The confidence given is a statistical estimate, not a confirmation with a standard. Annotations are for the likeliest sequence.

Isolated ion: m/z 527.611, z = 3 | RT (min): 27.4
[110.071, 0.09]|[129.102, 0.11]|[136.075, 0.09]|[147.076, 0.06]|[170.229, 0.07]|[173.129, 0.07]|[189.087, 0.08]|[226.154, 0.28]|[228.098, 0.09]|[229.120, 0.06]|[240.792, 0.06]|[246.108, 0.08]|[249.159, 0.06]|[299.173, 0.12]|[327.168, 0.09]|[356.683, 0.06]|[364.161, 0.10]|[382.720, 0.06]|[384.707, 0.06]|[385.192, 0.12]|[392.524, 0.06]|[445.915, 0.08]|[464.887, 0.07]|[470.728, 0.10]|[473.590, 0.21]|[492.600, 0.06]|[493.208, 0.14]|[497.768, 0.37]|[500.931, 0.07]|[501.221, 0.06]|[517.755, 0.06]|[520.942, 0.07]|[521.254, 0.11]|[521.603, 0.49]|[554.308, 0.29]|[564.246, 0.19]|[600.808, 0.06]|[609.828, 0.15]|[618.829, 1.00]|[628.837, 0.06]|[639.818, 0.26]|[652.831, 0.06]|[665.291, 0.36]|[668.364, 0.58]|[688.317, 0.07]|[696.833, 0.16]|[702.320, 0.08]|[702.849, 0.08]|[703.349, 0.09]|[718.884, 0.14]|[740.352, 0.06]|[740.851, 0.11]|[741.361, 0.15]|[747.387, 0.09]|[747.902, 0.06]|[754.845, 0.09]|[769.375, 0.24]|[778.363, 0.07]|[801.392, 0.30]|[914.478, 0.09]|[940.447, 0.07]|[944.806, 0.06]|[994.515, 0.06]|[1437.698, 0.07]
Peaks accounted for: 769.375: y6 | 385.192: y6^2 | 994.515: y8 | 497.768: y8^2 | 554.308: y9^2 | 618.829: y10^2 | 668.364: y11^2 | 718.884: y12^2 | 747.387: y13^2 | 246.108: b3 | 609.828: y10-H2O^2 | 228.098: b3-H2O | 327.168: b4-H2O | 521.603: p-H2O^3 | 226.154: int. PK | 229.120: int. VE | 110.071: imm(H)
Sequence: SGTVELPKPSLC(+57.02)HR
Est. probability: 99%
PTMs: carbamidomethylation on C12
Theoretical neutral mass: 1579.8141 Da
Matched intensity: 47%
Backbone bonds with an ion: 7 of 13
Precursor neutral mass: 1579.811 Da
Order taken from the database: P7-K8, P9-R14

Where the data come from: The sample: run type: standard. Fragmentation was carried out by HCD. These are synthetic peptides, not a digest.